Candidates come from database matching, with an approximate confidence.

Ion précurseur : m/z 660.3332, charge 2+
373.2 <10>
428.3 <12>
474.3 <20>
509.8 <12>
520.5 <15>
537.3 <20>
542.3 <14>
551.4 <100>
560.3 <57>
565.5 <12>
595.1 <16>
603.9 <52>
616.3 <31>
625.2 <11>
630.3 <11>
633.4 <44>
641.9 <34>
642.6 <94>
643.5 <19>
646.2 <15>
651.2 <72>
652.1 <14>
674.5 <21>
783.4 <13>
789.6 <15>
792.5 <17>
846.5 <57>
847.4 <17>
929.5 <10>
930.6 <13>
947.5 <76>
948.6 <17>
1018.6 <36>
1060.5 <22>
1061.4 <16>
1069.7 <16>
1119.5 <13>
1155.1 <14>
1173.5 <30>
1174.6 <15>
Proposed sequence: LSTATGDHNYIK (confidence 99%)
Modified residues: none | Molecular formula: C57H90N16O20 | Calculated mass: 1318.6517 Da | Backbone bonds with an ion: 10 of 11
What each peak is: 947.5 (y8); 651.2 (parent-H2O²⁺); 846.5 (y7); 560.3 (y10²⁺); 603.9 (y11²⁺); 1018.6 (y9); 1173.5 (b11); 1060.5 (b10); 674.5 (y5); 537.3 (y4); 474.3 (b5); 847.4 (y7+i); 948.6 (y8+i); 1061.4 (b10+i); 789.6 (y6); 1174.6 (b11+i); 646.2 (b7); 1119.5 (y10); 783.4 (b8); 509.8 (y9²⁺); 373.2 (b4); 929.5 (y8-H2O)

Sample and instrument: The study examines how salt (NaCl) concentration in the growth medium affects squalene metabolism in the thraustochytrid Thraustochytrium sp. ATCC 26185. Cells grown at 0 and 5 g/L NaCl were harvested at the point of highest specific squalene productivity and compared by fractionated proteomics. Experimental condition: organism: Thraustochytrium sp; strain: ATCC 26185; material: cells; treatment: NaCl 0 g/L. The proteins had been digested by trypsin. Precursors were fragmented using CID. MS2 resolution: low (0.5 m/z tolerance).